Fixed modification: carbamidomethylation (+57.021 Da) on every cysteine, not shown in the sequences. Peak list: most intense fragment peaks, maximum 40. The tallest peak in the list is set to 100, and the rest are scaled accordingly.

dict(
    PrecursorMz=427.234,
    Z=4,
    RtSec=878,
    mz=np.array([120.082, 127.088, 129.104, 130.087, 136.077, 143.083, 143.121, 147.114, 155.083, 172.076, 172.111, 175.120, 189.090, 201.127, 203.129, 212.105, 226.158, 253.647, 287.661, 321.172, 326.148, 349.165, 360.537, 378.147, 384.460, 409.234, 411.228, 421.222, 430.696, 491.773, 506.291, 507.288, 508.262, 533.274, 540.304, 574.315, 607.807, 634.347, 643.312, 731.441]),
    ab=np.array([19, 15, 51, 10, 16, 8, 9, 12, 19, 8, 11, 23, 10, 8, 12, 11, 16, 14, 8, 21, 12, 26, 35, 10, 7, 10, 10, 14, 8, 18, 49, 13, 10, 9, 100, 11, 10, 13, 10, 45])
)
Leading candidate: GGGPGLSTPGGHPKPPHR
Confidence in the match: strong, 90%
Calculated monoisotopic mass: 1704.8808 Da
Matched intensity: 65%
Bonds covered: 9 of 17
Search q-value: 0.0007
Precursor neutral mass: 1704.907 Da
Explained peaks: y1+ 175.12 | y3+ 409.23 | y4+ 506.29 | y4++ 253.65 | y6+ 731.44 | y9++ 491.77 | y10++ 540.30 | y10+++ 360.54 | y12++ 634.35 | b3+ 172.08 | b5+ 326.15 | b6-H2O+ 421.22 | b7-H2O+ 508.26 | GP-CO internal 127.09 | GP internal 155.08 | ST internal 189.09 | LS internal 201.13 | GGP internal 212.11 | PK internal 226.16 | PGGH internal 349.17 | PGGHPK internal 574.32

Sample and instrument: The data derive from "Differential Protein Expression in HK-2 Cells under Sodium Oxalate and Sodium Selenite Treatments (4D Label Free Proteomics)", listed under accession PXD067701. Material from Homo sapiens was analysed. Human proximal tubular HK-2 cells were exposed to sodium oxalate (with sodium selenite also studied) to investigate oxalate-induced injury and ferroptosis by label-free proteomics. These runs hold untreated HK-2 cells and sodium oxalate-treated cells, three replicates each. Sample conditions: strain: HK-2; material: cells. Proteins were subjected to digestion with trypsin. For these measurements the instrument was Q Exactive and fragmentation was done by HCD.